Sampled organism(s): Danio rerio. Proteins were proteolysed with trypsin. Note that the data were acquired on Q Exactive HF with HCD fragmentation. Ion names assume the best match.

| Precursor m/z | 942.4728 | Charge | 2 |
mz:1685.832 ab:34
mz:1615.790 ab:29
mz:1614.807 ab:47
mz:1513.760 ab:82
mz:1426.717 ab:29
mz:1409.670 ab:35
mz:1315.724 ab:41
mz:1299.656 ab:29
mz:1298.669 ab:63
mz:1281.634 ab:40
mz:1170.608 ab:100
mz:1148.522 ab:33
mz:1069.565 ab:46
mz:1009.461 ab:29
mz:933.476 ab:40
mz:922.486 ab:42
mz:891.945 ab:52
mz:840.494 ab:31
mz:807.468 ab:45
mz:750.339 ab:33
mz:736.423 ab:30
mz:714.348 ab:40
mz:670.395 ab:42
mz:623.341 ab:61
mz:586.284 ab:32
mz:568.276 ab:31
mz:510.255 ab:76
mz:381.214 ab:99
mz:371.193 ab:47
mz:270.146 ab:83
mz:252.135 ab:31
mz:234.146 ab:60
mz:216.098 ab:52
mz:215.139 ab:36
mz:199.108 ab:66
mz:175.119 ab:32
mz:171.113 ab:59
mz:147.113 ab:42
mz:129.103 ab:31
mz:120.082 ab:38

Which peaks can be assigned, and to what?
120.082 Imm-F | 129.103 y1-H2O | 147.113 y1 | 171.113 a2 | 199.108 b2 | 216.098 int. SQ | 234.146 y2 | 252.135 b3-H2O | 270.146 b3 | 371.193 b4 | 381.214 y3 | 510.255 y4 | 568.276 b6-H2O | 586.284 b6 | 623.341 y5 | 714.348 b7 | 736.423 y6 | 807.468 y7 | 891.945 y16^2 | 922.486 y8 | 933.476 parent-H2O^2 | 1069.565 y9 | 1148.522 b11 | 1170.608 y10 | 1281.634 y11-NH3 | 1298.669 y11 | 1426.717 y12 | 1513.760 y13 | 1614.807 y14 | 1685.832 y15

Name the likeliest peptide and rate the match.
TPATSQQTFDALLEFSK (0.99)

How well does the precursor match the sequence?
Calc. m/z 942.4729, error -0.1 ppm.